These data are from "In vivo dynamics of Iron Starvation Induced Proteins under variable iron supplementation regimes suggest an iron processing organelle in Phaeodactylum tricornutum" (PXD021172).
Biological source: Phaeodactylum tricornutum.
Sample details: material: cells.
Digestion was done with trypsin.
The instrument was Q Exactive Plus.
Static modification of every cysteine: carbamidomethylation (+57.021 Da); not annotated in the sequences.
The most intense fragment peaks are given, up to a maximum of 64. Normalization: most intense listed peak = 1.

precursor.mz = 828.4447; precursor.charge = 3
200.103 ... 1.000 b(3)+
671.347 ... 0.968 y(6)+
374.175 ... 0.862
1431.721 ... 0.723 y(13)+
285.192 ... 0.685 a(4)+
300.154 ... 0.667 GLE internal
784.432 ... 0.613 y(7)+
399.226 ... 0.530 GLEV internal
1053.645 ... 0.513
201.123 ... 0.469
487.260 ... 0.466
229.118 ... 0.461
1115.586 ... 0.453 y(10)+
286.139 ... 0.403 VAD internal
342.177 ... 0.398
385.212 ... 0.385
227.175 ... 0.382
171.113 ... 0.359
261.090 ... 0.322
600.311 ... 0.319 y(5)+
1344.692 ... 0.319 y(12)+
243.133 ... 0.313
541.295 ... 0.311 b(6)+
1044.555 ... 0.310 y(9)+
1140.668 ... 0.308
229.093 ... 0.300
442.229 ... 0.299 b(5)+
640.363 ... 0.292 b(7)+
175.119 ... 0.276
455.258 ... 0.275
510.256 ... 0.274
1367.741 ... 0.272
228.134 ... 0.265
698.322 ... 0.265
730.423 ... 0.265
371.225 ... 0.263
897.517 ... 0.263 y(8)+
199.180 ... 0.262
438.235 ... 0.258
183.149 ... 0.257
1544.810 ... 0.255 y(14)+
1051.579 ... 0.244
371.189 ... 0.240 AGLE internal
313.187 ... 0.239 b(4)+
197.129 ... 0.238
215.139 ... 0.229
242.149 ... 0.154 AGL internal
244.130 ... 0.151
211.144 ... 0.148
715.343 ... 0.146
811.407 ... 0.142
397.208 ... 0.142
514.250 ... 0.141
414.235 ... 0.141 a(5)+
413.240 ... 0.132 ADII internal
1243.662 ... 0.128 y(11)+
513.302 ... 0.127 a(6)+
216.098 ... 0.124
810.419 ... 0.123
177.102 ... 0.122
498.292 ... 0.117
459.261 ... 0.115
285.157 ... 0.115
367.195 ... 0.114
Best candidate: AAGLEVVADIISTQAM[Oxidation]LIANTHTK
Certainty: 0.99
Formula: C107H183N29O36S
Monoisotopic mass: 2482.3101 Da
Mass error: +0.9 ppm
Intensity explained: 47%
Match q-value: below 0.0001
Taxon: Phaeodactylum tricornutum